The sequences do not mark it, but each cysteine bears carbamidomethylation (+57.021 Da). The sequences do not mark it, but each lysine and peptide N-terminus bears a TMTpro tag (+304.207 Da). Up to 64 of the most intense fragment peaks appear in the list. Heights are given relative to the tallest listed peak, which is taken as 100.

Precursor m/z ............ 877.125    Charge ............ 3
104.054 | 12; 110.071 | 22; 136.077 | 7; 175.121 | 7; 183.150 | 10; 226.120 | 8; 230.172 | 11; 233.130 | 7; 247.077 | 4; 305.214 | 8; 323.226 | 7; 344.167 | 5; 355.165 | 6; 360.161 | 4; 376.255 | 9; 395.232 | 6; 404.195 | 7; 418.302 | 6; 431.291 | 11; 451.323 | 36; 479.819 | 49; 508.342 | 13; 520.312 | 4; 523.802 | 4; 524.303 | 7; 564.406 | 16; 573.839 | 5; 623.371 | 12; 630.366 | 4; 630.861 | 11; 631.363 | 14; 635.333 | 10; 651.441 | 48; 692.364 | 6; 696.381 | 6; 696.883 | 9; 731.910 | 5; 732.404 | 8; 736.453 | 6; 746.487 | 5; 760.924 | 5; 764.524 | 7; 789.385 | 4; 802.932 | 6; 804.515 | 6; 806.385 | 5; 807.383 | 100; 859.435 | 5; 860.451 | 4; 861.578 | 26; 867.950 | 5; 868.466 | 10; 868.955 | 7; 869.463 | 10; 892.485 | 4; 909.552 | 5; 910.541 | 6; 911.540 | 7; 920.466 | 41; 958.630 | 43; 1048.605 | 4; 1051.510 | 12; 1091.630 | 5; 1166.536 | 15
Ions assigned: y1 451.323 | y2 564.406 | y3 651.441 | y4 764.524 | y5 861.578 | y5(2+) 431.291 | y6 958.630 | y6(2+) 479.819 | b1 376.255 | b3 520.312 | b4 635.333 | b5 692.364 | b6 807.383 | b7 920.466 | b8 1051.510 | b9 1166.536 | int. MD 247.077 | int. DIM 360.161 | int. PPIS 395.232 | M immonium 104.054 | cleaved tag 305.214
Top candidate: AGSDGDIMDSSTETPPISIK (prob. 0.99)
Modifications: only the fixed ones | Formula: C99[13C]14H187N23[15N]4O41S | Monoisotopic mass: 2628.3450 Da | Backbone bonds with an ion: 14 of 19 | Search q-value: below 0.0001 | Protein match: Capping protein, Arp2/3 and myosin-I linker protein 2 (Carmil2, Q3V3V9)

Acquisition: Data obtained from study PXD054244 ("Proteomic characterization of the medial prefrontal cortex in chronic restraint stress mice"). The specimen is from Mus musculus. The sample: material: medial prefrontal cortex. Proteins were subjected to digestion with trypsin. The mass spectrometer was Orbitrap Fusion Lumos.